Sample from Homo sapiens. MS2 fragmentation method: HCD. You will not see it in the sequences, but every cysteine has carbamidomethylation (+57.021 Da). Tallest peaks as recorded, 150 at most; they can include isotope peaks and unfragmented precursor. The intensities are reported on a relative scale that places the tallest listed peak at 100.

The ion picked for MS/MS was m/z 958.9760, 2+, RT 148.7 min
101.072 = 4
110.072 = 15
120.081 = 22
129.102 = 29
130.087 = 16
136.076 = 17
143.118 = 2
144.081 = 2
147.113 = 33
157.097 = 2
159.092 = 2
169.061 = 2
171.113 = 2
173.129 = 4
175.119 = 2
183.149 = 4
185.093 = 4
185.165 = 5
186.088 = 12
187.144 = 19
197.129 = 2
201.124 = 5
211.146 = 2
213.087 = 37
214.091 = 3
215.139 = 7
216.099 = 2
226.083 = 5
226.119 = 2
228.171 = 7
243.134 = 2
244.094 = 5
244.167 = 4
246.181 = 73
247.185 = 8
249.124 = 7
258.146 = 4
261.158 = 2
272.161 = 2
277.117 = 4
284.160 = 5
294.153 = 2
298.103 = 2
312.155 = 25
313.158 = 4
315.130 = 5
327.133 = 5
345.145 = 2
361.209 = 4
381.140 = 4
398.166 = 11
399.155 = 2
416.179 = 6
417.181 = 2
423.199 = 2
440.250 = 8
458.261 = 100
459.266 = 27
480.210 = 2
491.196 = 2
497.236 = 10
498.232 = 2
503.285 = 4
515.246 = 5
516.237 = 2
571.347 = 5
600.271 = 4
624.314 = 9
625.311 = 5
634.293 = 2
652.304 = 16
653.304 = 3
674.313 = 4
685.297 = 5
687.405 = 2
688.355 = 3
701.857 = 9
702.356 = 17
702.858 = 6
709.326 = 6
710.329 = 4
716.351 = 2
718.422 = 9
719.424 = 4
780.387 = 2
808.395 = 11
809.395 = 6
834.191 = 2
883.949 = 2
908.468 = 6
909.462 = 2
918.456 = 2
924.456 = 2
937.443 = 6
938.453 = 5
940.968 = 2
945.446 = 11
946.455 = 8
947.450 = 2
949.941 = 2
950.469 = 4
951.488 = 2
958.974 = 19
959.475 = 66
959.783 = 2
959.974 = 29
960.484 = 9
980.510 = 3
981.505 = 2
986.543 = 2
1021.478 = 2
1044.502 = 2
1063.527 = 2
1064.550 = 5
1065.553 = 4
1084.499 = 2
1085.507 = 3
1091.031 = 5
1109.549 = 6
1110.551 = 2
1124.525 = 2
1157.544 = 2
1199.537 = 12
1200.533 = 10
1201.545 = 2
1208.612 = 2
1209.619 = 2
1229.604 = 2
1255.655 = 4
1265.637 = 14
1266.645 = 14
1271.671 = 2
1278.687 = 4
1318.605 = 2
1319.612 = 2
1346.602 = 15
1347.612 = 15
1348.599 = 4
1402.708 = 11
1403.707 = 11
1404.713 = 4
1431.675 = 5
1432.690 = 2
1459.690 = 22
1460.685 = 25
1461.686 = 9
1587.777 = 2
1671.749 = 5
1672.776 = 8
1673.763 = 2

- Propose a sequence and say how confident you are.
  ANETVHGVEFDFIPDVK (99%)

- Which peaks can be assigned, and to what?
  110.07 immonium H, 120.08 immonium F, 129.10 y1-18, 130.09 y1-17, 147.11 y1, 157.10 GV internal, 169.06 b2-17, 173.13 TV-28 internal, 183.15 IP-28 internal, 185.09 PD-28 internal, 186.09 b2, 201.12 TV internal, 211.15 IP internal, 213.09 PD internal, 214.09 PD internal+i, 216.10 NE-28 internal, 226.08 NE-18 internal, 228.17 y2-18, 244.09 NE internal, 246.18 y2, 247.19 y2+i, 249.12 EF-28 internal, 261.16 FI internal, 277.12 EF internal, 298.10 b3-17, 312.16 PDV internal, 313.16 PDV internal+i, 315.13 b3, 361.21 y3, 398.17 b4-18, 399.16 b4-17, 416.18 b4, 417.18 b4+i, 423.20 HGVE internal, 440.25 y4-18, 458.26 y4, 459.27 y4+i, 497.24 b5-18, 515.25 b5, 571.35 y5, 600.27 b11^2, 624.31 y11-18^2, 634.29 b6-18, 652.30 b6, 653.30 b6+i, 701.86 y12^2, 709.33 b7, 710.33 b7+i, 718.42 y6, 719.42 y6+i, 808.40 b8, 809.40 b8+i, 937.44 b9, 938.45 b9+i, 950.47 parent-17^2, 958.97 parent^2, 980.51 y8, 981.51 y8+i, 1084.50 b10, 1085.51 b10+i, 1109.55 y9, 1110.55 y9+i, 1199.54 b11, 1200.53 b11+i, 1201.55 b11+2i, 1208.61 y10, 1209.62 y10+i, 1265.64 y11, 1266.65 y11+i, 1318.61 a12, 1319.61 a12+i, 1346.60 b12, 1347.61 b12+i, 1402.71 y12, 1403.71 y12+i, 1404.71 y12+2i, 1459.69 b13, 1460.69 b13+i, 1461.69 b13+2i, 1671.75 b15